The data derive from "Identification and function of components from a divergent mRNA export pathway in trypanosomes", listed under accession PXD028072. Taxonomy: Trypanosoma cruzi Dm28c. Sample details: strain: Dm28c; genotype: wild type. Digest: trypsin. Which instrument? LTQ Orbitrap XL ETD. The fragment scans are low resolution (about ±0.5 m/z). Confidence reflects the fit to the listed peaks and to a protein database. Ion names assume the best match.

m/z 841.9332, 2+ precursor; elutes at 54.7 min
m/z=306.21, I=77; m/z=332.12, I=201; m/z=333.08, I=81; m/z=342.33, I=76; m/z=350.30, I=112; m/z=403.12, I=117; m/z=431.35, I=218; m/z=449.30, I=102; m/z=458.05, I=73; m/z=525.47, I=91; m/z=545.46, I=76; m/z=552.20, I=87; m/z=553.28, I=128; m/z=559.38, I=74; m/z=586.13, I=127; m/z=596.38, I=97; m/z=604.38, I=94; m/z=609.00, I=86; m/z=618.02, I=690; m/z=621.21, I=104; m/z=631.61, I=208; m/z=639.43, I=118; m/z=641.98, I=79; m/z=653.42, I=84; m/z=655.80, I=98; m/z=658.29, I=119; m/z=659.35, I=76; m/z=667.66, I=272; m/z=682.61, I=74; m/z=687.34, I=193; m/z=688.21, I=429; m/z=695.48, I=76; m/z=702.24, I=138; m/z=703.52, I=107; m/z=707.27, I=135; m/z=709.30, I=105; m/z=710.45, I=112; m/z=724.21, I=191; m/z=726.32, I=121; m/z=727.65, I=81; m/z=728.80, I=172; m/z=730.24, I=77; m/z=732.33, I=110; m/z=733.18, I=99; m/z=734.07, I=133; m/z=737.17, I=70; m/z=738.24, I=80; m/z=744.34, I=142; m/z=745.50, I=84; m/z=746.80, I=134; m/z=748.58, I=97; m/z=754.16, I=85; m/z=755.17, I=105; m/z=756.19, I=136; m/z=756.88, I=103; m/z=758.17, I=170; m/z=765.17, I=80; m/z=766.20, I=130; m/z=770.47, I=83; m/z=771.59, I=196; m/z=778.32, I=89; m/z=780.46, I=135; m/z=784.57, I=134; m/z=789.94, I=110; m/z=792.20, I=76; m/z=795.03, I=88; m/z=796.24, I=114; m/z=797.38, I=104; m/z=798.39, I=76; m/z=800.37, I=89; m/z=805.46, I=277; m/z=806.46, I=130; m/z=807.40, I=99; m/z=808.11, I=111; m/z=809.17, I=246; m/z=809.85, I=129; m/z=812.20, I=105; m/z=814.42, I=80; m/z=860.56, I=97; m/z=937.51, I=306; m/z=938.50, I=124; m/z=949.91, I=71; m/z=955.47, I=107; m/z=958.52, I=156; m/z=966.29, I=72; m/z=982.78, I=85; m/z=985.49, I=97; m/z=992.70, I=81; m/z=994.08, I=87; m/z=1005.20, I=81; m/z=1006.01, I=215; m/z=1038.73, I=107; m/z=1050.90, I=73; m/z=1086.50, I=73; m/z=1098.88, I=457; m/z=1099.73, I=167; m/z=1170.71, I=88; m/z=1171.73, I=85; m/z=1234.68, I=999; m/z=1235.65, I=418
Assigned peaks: 710.45 -> y5 | 937.51 -> y7 | 1234.68 -> y10 | 618.02 -> y10++ | 350.30 -> b3 | 449.30 -> b4 | 545.46 -> y4-H2O | 332.12 -> b3-H2O | 431.35 -> b4-H2O | 955.47 -> b9-H2O | 938.50 -> y7 13C | 1235.65 -> y10 13C
Leading candidate: TFTVPSIQVM[+15.9949]QLM[+15.9949]R (90%)
Explained intensity: 25%
Cleavages seen: 4 of 13
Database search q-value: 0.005
Observed mass: 1681.852 Da